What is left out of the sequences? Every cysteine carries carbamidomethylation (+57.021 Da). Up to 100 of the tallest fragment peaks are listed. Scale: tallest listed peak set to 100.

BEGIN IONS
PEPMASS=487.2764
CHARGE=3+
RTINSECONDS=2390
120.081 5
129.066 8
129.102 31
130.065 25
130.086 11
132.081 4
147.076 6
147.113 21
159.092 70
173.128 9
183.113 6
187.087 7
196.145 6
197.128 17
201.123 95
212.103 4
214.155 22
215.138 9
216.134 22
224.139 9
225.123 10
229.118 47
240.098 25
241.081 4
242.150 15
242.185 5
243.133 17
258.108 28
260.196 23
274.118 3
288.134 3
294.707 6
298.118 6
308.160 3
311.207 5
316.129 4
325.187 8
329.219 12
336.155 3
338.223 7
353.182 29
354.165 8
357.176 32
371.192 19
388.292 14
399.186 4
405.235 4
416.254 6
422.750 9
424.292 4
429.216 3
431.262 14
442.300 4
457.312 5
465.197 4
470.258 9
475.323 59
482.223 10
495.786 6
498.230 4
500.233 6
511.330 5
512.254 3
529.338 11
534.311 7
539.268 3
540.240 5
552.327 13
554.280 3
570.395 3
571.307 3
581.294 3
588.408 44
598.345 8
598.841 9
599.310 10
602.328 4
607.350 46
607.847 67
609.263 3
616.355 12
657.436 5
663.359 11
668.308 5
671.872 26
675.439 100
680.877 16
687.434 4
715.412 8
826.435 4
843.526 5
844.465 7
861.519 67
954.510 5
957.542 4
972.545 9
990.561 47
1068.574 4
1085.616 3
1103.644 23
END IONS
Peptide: VEQLEWSLSKLK
Assignment confidence: 0.99
Mods: none | Molecular formula: C67H110N16O20 | Calculated monoisotopic mass: 1458.8082 Da | Matched intensity: 79% | Neutral mass: 1458.807 Da
Marked peaks: 147.113 (y1) | 260.196 (y2) | 388.292 (y3) | 475.323 (y4) | 588.408 (y5) | 294.707 (y5++) | 675.439 (y6) | 338.223 (y6++) | 861.519 (y7) | 431.262 (y7++) | 990.561 (y8) | 495.786 (y8++) | 1103.644 (y9) | 552.327 (y9++) | 616.355 (y10++) | 680.877 (y11++) | 229.118 (b2) | 357.176 (b3) | 470.258 (b4) | 129.102 (y1-H2O) | 130.086 (y1-NH3) | 242.185 (y2-H2O) | 457.312 (y4-H2O) | 570.395 (y5-H2O) | 329.219 (y6-H2O++) | 422.750 (y7-NH3++) | 972.545 (y8-H2O) | 607.350 (y10-H2O++) | 607.847 (y10-NH3++) | 671.872 (y11-H2O++) | 581.294 (b5-H2O) | 201.123 (a2) | 214.155 (int. QL-CO) | 215.138 (int. LE-CO) | 216.134 (int. SK) | 225.123 (int. LE-H2O) | 240.098 (int. EQ-H2O) | 242.150 (int. QL) | 243.133 (int. LE) | 258.108 (int. EQ) | 274.118 (int. WS) | 288.134 (int. EW-CO) | 298.118 (int. EW-H2O) | 316.129 (int. EW) | 353.182 (int. EQL-H2O) | 371.192 (int. EQL) | 429.216 (int. LEW) | 442.300 (int. LSKL) | 500.233 (int. EQLE) | 159.092 (imm W)

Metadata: The sample: run type: standard. Frag. method: HCD. The sample consists of synthetic peptides.